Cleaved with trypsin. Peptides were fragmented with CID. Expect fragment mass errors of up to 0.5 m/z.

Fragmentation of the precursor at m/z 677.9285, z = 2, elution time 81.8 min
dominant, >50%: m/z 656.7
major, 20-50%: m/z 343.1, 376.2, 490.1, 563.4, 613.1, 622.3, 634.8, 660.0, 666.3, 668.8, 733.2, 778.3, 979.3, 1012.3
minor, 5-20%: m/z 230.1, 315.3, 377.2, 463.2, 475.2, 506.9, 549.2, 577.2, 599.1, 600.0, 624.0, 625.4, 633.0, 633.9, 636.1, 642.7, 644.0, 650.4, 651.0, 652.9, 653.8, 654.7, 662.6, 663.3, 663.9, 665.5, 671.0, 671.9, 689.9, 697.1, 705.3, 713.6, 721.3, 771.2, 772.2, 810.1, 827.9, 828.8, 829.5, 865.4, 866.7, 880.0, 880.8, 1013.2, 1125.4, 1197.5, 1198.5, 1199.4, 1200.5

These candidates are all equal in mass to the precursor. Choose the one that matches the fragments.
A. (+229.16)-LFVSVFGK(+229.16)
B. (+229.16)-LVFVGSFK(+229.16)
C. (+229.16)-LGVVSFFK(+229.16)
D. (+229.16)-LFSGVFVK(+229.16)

Answer: D, (+229.16)-LFSGVFVK(+229.16). Matched b and y fragment ions: 7 for A, 5 for B, 5 for C and 15 for D.

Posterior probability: 0.99
Peak labels: 343.1 b1 | 376.2 y1 | 377.2 y1 isotope | 475.2 y2 | 490.1 b2 | 506.9 y7 2+ | 549.2 a3 | 577.2 b3 | 622.3 y3 | 668.8 precursor-H2O 2+ | 721.3 y4 | 733.2 b5 | 778.3 y5 | 865.4 y6 | 979.3 b7 | 1012.3 y7 | 1013.2 y7 isotope